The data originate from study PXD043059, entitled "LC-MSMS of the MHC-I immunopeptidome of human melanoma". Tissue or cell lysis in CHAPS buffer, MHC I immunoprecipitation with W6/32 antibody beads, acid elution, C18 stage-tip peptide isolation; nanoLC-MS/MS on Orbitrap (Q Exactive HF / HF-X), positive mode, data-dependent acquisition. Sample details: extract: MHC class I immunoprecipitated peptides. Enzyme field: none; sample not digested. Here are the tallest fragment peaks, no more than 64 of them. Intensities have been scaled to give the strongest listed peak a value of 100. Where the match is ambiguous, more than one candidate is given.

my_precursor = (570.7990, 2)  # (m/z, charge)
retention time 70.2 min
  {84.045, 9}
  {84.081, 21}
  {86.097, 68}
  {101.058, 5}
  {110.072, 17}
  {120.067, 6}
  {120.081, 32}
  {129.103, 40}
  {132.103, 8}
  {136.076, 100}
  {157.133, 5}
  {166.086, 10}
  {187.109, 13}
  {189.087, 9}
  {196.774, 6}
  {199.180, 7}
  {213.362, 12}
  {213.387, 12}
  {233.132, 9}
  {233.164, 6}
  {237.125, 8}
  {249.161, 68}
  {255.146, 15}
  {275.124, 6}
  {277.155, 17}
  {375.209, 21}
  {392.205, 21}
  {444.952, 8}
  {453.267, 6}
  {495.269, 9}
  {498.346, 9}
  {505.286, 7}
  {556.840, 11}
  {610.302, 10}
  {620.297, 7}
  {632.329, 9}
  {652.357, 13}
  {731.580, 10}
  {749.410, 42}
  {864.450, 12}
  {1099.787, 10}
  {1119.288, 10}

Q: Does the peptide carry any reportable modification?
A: No modification to report.

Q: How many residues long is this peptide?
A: 9 amino acid residues.

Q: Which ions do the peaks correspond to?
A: y2 +HV (255.146) | y3 +H (392.205) | y4 +L (505.286) | y5 +F (652.357) | y6 +P (749.410) | y6 2+ (375.209) | b2 +YL (277.155) | a2 (249.161) | int HH (275.124) | int PFLH (495.269) | int PFLHH (632.329) | imm. L/I (86.097) | imm. H (110.072) | imm. F (120.081) | imm. Y (136.076)

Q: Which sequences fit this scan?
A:
1. YLDPFLHHV - 0.99

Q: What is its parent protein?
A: Scm-like with four MBT domains protein 1 (SFMBT1, Q9UHJ3), residues 211 to 219.

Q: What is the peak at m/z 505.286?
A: The annotation at m/z 505.286 is y4, which stands for the last 4 residues (LHHV), charge 1+.